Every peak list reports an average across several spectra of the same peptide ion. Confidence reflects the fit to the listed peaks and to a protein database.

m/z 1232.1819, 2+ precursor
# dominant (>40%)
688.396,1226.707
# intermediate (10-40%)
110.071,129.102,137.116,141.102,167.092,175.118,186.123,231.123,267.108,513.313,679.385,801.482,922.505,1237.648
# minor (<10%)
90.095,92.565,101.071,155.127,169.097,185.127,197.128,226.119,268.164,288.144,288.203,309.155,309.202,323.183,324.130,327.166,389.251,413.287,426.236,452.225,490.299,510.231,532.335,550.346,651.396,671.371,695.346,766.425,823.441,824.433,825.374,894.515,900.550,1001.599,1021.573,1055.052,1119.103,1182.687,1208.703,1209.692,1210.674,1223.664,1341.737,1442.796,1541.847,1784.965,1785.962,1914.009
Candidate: VK(cam)KHESGVVTDPQTVLPTTTLR
Certainty: low
Could also be: VKK(cam)HESGVVTDPQTVLPTTTLR - low; (cam)-VKKHESGVVTDPQTVLPTTTLR - very low; VKKH(cam)ESGVVTDPQTVLPTTTLR - very low
Marked peaks, assuming the first: 101.071 -> Imm-Q, 110.071 -> Imm-H, 175.118 -> y1+, 226.119 -> int. PQ, 267.108 -> int. HE, 268.164 -> b2-NH3+, 288.203 -> y2+, 309.155 -> int. PQT-H2O, 327.166 -> int. PQT, 389.251 -> y3+, 413.287 -> b3+, 426.236 -> int. PQTV, 490.299 -> y4+, 532.335 -> b4-H2O+, 550.346 -> b4+, 651.396 -> a5+, 671.371 -> y12++, 679.385 -> b5+, 688.396 -> y6+, 766.425 -> b6+, 801.482 -> y7+, 823.441 -> b7+, 824.433 -> b7+ M+1, 894.515 -> a8+, 900.550 -> y8+, 922.505 -> b8+, 1001.599 -> y9+, 1021.573 -> b9+, 1208.703 -> y11-H2O+, 1209.692 -> y11-NH3+, 1223.664 -> p-NH3++, 1226.707 -> y11+, 1237.648 -> b11+, 1341.737 -> y12+, 1442.796 -> y13+, 1541.847 -> y14+, 1784.965 -> y17+, 1785.962 -> y17+ M+1, 1914.009 -> y18+

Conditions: Origin (species): Escherichia coli. Fragmentation = HCD.